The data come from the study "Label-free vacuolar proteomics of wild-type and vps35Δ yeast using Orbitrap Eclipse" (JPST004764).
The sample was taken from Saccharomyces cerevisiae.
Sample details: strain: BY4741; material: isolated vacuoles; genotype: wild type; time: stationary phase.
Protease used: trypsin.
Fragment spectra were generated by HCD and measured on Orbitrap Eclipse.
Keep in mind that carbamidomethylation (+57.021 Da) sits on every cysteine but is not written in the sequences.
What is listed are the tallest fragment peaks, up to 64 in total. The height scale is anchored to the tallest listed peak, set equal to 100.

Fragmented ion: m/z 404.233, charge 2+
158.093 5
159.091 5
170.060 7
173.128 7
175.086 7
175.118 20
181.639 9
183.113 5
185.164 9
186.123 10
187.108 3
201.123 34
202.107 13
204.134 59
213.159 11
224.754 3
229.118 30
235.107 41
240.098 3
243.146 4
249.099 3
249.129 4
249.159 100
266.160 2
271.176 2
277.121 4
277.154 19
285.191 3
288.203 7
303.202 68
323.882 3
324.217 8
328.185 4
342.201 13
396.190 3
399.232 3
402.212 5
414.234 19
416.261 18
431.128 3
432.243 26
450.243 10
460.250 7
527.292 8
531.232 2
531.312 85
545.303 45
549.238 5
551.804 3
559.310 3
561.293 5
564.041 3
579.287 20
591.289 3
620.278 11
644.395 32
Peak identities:
- 204.134: y(2) +GK
- 303.202: y(3) +V
- 432.243: y(4) +E
- 531.312: y(5) +V
- 266.160: y(5)(2+)
- 644.395: y(6) +L
- 277.154: b(2) +YL
- 186.123: y(2)-H2O
- 187.108: y(2)-NH3
- 285.191: y(3)-H2O
- 414.234: y(4)-H2O
- 249.159: a(2)
- 185.164: LV-CO internal
- 201.123: VE-CO internal
- 213.159: LV internal
- 229.118: VE internal
- 328.185: VEV internal
- 342.201: LVE internal
What it could be: {"YLVEVGK": "98%"}
Mods: none
Theoretical neutral mass: 806.4538 Da
Order not fixed by the main ion series: G6-K7